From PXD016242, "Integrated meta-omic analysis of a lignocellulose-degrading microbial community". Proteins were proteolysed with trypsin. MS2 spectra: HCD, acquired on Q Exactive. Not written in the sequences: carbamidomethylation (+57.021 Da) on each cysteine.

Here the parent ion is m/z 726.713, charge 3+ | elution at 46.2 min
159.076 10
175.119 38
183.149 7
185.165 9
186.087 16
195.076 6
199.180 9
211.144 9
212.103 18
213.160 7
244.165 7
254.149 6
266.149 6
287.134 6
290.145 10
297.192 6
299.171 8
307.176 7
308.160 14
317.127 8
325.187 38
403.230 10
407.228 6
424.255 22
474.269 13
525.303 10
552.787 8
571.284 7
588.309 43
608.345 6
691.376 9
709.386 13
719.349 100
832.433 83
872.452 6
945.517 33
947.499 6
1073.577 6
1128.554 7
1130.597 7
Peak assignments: 175.119 y1 +R; 290.145 y2 +D; 403.230 y3 +L; 474.269 y4 +A; 588.309 y5 +N; 719.349 y6 +M; 832.433 y7 +I; 945.517 y8 +L; 1073.577 y9 +Q; 1130.597 y10 +G; 212.103 b2 +NP; 325.187 b3 +L; 424.255 b4 +V; 525.303 b5 +T; 571.284 y5-NH3; 195.076 b2-NH3; 307.176 b3-H2O; 308.160 b3-NH3; 407.228 b4-NH3; 608.345 b6-H2O; 709.386 b7-H2O; 872.452 b8-H2O; 297.192 a3; 159.076 int(GT); 183.149 int(PL-CO); 185.165 int(LV-CO); 186.087 int(GQ); 211.144 int(PL); 213.160 int(LV); 287.134 int(TGQ); 299.171 int(GQL); 317.127 int(MNA)
Rank 1: NPLVTTTYGTGQLIMNALDR, probability 99%
PTMs: none
Molecular formula: C94H156N26O31S
Calculated monoisotopic mass: 2177.1151 Da
Share of listed intensity explained: 91%
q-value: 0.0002
Protein: Glycerate kinase (COPRO5265_0213, B5Y735)
Location: 105-124
Neutral mass: 2177.117 Da
Order taken from the database: N1-P2, T6-T10